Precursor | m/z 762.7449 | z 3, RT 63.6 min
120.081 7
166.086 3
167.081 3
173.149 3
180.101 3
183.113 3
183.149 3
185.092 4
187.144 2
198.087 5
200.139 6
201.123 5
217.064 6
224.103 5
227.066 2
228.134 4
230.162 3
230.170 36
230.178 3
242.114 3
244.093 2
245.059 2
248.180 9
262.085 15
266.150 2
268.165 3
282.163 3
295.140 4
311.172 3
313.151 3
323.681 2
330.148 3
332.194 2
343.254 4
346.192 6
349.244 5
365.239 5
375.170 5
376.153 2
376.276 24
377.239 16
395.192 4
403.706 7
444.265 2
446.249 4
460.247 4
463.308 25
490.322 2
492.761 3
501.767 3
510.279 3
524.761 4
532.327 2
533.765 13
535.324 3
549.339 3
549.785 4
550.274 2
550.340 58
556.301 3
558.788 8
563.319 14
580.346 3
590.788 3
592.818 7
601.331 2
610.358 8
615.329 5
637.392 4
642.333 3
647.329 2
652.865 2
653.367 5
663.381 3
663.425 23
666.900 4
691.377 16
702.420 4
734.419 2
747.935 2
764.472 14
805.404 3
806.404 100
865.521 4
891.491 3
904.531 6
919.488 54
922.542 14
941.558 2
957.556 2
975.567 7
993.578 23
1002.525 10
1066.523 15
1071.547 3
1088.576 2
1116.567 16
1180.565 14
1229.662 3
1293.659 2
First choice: [TMT6plex]-FWQDLM[Oxidation]NIAGTTLSSK[TMT6plex]
Probability correct: 0.99
PTMs: a TMT 6/10/11-plex tag on the N-terminus, oxidation on M6 and a TMT 6/10/11-plex tag on K16; Chemical formula: C97[13C]8H166N22[15N]2O30S; Monoisotopic mass: 2285.2131 Da; Explained intensity: 70%; Bond coverage: 15 of 15; Protein: T-complex protein 1 subunit beta (Cct2, Q5XIM9); Measured neutral mass: 2285.213 Da
Fragment ions: F immonium at 120.081; internal-LS-H2O at 183.113; internal-NI-CO at 200.139; internal-LS at 201.123; internal-NI at 228.134; tag ion at 230.170; internal-QD at 244.093; internal-M[Oxidation]N at 262.085; a1 at 349.244; internal-LM[Oxidation]N at 375.170; internal-DLM[Oxidation] at 376.153; y1 at 376.276; b1 at 377.239; y2 at 463.308; y3-H2O at 532.327; a2 at 535.324; y3 at 550.340; b2 at 563.319; a3 at 663.381; y4 at 663.425; b3 at 691.377; y5 at 764.472; b4 at 806.404; y6 at 865.521; a5 at 891.491; y7-H2O at 904.531; b5 at 919.488; y7 at 922.542; y8-H2O at 975.567; y8 at 993.578; b6-CH4SO at 1002.525; b6 at 1066.523; b7-CH4SO at 1116.567; b7 at 1180.565; b8 at 1293.659

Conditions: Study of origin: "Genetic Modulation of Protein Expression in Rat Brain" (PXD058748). The sample originates from Rattus norvegicus. Sample conditions: material: whole brain. Digestion protease: trypsin. MS/MS on Orbitrap Fusion, fragmentation by HCD.